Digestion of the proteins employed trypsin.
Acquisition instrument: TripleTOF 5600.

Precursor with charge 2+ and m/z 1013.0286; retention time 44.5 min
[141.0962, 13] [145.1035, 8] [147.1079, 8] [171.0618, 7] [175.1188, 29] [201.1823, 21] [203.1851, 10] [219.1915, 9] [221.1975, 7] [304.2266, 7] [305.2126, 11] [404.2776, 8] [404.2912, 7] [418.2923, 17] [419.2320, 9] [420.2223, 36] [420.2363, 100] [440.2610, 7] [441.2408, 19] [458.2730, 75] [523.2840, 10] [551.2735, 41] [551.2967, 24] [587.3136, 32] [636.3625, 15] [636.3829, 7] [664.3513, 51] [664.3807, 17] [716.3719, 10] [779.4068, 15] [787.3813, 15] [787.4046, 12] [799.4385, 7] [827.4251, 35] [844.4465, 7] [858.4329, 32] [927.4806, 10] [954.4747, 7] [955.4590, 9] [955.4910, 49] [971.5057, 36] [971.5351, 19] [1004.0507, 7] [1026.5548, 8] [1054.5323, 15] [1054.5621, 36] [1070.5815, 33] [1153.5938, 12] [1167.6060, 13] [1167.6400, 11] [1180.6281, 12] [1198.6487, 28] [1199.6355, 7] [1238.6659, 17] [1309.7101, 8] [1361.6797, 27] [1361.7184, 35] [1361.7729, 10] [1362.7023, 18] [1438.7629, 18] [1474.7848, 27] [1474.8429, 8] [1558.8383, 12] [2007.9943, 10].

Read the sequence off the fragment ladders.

The precursor at m/z 1013.0286, charge 2+, has a neutral mass of 2024.043 Da.

y-ion series, C-terminus onward, starting at 19.018 (water plus a proton):
y1 175.1188: +156.1010 = R
y? 458.2730: +283.1542 = unidentified residues
y? 587.3136: +129.0406 = E
y? 787.4046: +200.0910 = possibly A + E (order not shown)
y? 858.4329: +71.0283 = A
y? 971.5057: +113.0728 = L/I
y? 1070.5815: +99.0758 = V
y? 1198.6487: +128.0672 = Q
y? 1361.7184: +163.0697 = Y
y? 1474.7848: +113.0664 = L/I
The gap from the last y ion to the whole peptide (MH+) is 550.27, which corresponds to possibly D + M, after taking off the terminal +304.21 (order not shown)

b series read N-terminus first; origin at a proton (1.007):
b1 420.2363: +419.2290 = D with the terminal +304.21
b2 551.2735: +131.0372 = M
b3 664.3513: +113.0778 = L/I
b4 827.4251: +163.0738 = Y
b5 955.4910: +128.0659 = Q
b6 1054.5621: +99.0711 = V
b7 1167.6400: +113.0779 = L/I
b8 1238.6659: +71.0259 = A
b9 1309.7101: +71.0442 = A
b10 1438.7629: +129.0528 = E

Combined: [+304.2054]-DMLYQVLAAEE[283.1542]R. These steps give only the mass of each gap. Mass does not tell L from I, so L stands for either.

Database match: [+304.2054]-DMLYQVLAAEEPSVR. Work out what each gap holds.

PSV weighs 283.153, for the gap of 283.1542.
The peptide's calculated mass is 2024.056 Da.

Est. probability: 99%
Peak assignments: {"y(1)": 175.1188, "whole tag": 305.2126, "b(1)": 420.2363, "y(4)-18": 440.2610, "y(4)-17": 441.2408, "y(4)": 458.2730, "a(2)": 523.2840, "b(2)": 551.2735, "y(5)": 587.3136, "a(3)": 636.3625, "b(3)": 664.3513, "y(7)": 787.4046, "b(4)": 827.4251, "y(8)": 858.4329, "y(9)-17": 954.4747, "b(5)": 955.4910, "y(9)": 971.5057, "a(6)": 1026.5548, "b(6)": 1054.5621, "y(10)": 1070.5815, "b(7)": 1167.6400, "y(11)-18": 1180.6281, "y(11)": 1198.6487, "b(8)": 1238.6659, "b(9)": 1309.7101, "y(12)": 1361.7184, "b(10)": 1438.7629, "y(13)": 1474.7848}